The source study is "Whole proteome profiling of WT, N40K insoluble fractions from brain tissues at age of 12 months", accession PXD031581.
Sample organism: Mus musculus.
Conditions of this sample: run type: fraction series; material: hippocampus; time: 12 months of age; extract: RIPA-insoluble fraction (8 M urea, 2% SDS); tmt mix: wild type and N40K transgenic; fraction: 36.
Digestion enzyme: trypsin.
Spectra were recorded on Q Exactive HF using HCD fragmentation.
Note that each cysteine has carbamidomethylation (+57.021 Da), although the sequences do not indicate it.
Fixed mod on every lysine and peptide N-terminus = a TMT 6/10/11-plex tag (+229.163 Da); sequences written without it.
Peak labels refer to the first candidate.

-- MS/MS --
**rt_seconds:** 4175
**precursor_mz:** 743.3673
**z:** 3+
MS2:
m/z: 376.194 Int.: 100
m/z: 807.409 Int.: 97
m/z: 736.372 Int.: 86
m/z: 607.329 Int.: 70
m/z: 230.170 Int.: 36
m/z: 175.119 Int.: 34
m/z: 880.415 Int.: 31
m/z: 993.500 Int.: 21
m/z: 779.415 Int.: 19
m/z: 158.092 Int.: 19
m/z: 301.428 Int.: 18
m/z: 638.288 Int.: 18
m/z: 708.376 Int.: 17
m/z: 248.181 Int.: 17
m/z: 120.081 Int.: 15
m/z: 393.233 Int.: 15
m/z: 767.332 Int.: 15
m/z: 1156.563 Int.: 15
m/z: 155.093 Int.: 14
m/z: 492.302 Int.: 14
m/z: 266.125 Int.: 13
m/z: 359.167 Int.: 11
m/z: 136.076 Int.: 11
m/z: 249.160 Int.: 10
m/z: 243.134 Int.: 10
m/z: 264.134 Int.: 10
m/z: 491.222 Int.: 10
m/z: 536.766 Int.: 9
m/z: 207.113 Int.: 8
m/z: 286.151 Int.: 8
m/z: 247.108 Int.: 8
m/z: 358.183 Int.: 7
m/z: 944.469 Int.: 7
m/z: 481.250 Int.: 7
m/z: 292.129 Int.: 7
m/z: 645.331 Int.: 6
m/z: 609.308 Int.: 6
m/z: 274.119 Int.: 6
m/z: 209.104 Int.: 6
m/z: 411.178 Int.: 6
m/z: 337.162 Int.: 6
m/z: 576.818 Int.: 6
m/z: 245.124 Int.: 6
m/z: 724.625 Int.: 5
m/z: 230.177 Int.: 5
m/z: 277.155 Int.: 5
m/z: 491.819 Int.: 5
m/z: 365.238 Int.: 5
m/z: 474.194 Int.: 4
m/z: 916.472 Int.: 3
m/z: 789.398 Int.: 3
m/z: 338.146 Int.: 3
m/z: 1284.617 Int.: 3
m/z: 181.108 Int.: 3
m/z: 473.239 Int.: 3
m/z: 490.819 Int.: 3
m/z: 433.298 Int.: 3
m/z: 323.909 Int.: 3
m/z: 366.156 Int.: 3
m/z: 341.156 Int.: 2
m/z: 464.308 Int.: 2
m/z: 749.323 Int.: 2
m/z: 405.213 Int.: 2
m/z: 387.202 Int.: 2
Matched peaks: y1 +R at 175.119 | y4 +GGS at 376.194 | y5 +D at 491.222 | y6 +F at 638.288 | y7 +E at 767.332 | y8 +L at 880.415 | y9 +I at 993.500 | y10 +Y at 1156.563 | y11 +Q at 1284.617 | b1 +Y at 393.233 | b2 +V at 492.302 | b3 +D at 607.329 | b4 +E at 736.372 | b5 +A at 807.409 | b6 +H at 944.469 | b7++ +Q at 536.766 | y1-NH3 at 158.092 | y2-NH3 at 245.124 | y4-H2O at 358.183 | y4-NH3 at 359.167 | y5-NH3 at 474.194 | y7-H2O at 749.323 | b5-H2O at 789.398 | a1 at 365.238 | a2 at 464.308 | a4 at 708.376 | a5 at 779.415 | a6 at 916.472 | AH-CO internal at 181.108 | AH internal at 209.104 | LE internal at 243.134 | YI-CO internal at 249.160 | QY-CO internal at 264.134 | HQ internal at 266.125 | YI internal at 277.155 | QY internal at 292.129 | AHQ internal at 337.162 | EAH internal at 338.146 | QYI internal at 405.213 | imm F at 120.081 | imm Y at 136.076 | tag ion at 230.170
ID: YVDEAHQYILEFDGGSR
Estimated confidence: almost certain, 99%
Modifications: only the fixed ones
Elemental formula: C97[13C]4H147N24[15N]O32
Calculated monoisotopic mass: 2227.0749 Da
Precursor mass error: +2.3 ppm
Cleavages seen: 14 of 16
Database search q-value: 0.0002
Taxon: Mus musculus
Neutral mass: 2227.080 Da